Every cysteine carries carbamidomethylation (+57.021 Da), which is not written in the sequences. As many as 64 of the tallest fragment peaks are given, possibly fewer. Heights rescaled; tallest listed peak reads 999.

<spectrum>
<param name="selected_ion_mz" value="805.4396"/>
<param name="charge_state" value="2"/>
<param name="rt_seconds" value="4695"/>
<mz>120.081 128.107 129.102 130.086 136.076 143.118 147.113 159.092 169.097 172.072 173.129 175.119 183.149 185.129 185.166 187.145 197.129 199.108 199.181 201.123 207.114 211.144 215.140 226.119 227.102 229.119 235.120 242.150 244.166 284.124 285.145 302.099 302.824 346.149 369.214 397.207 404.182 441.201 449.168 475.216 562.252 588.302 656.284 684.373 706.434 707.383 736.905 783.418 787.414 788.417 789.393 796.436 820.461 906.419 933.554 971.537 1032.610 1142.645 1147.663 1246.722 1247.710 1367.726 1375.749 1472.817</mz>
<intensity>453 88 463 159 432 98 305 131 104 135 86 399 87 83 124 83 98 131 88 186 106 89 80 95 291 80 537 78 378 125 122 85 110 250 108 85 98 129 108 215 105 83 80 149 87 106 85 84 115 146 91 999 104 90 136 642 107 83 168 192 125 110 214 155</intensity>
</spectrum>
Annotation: 120.08 [imm. F]; 175.12 [y1]; 235.12 [b2]; 346.15 [b3-H2O]; 441.20 [internal PEVD]; 707.38 [y6]; 736.91 [y13^2]; 796.44 [precursor-H2O^2]; 820.46 [y7]; 933.55 [y8]; 1032.61 [y9]; 1147.66 [y10]; 1246.72 [y11]; 1375.75 [y12]; 1472.82 [y13]
Suggested sequence: HPEVDVLINFASLR
Assignment confidence: 0.99
Mods: none; Elemental formula: C73H116N20O21; Theoretical neutral mass: 1608.8624 Da; Precursor mass error: +1.4 ppm; Protein match: ATP-citrate synthase (Acly, Q91V92); Protein positions: 553-566; Neutral mass: 1608.865 Da; Order not fixed by the main ion series: N9-L13

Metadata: The sample comes from Mus musculus. Conditions of this sample: strain: C57BL/6; material: jejunum enterocytes. The proteins underwent trypsin digestion. MS2 fragmentation method: HCD.